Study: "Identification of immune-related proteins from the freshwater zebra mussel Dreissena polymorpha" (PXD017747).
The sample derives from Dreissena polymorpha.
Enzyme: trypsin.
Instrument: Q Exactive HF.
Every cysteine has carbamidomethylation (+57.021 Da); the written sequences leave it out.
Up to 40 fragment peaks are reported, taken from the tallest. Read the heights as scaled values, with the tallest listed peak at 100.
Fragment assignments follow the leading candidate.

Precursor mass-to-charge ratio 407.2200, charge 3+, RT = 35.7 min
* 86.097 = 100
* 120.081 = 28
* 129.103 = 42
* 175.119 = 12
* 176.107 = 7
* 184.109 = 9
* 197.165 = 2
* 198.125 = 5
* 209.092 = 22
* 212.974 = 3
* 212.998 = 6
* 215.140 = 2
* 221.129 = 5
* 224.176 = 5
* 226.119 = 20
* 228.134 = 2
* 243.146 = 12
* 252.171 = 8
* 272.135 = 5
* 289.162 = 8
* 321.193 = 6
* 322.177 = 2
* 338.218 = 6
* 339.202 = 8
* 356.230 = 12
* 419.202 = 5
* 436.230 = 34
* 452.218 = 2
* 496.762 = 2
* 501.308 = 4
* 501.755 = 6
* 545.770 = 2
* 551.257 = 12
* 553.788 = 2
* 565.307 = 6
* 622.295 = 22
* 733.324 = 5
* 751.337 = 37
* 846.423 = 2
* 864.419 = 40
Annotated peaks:
m/z 86.097: L/I immonium
m/z 120.081: F immonium
m/z 175.119: y1
m/z 228.134: b2
m/z 243.146: int NK
m/z 272.135: y2-NH3
m/z 289.162: y2
m/z 338.218: b3-H2O
m/z 339.202: b3-NH3
m/z 356.230: b3
m/z 419.202: y3-NH3
m/z 436.230: y3
m/z 496.762: y8^2
m/z 551.257: y4
m/z 553.788: y9^2
m/z 622.295: y5
m/z 733.324: y6-H2O
m/z 751.337: y6
m/z 864.419: y7
Putative IDs:
- INKLEADFNR (almost certain)
PTMs: none
Chemical formula: C53H86N16O17
Precursor mass error: +2.0 ppm
Cleavages seen: 9 of 9
Protein: C-type lectin domain-containing protein (DPMN_100975, A0A9D4LGP6)
Location: 306-315
Neutral mass: 1218.638 Da
Residues the ladder does not order: none